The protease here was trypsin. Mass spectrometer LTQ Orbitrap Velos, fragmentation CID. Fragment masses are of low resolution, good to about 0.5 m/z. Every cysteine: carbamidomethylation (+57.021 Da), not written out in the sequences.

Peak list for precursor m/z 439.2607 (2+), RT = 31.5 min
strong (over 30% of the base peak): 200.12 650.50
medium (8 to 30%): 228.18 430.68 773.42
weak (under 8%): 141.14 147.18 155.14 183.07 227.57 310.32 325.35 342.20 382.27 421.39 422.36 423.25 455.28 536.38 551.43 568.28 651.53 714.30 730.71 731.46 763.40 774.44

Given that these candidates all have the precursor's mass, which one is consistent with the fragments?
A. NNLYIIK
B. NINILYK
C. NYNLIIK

B, peptide NINILYK.

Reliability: 0.99
Labelled peaks: 147.18 is y1, 200.12 is a2, 228.18 is b2, 310.32 is y2, 342.20 is b3, 382.27 is y6++, 423.25 is y3, 455.28 is b4, 536.38 is y4, 551.43 is b5-NH3, 568.28 is b5, 650.50 is y5, 651.53 is y5 isotope, 714.30 is b6-NH3, 731.46 is b6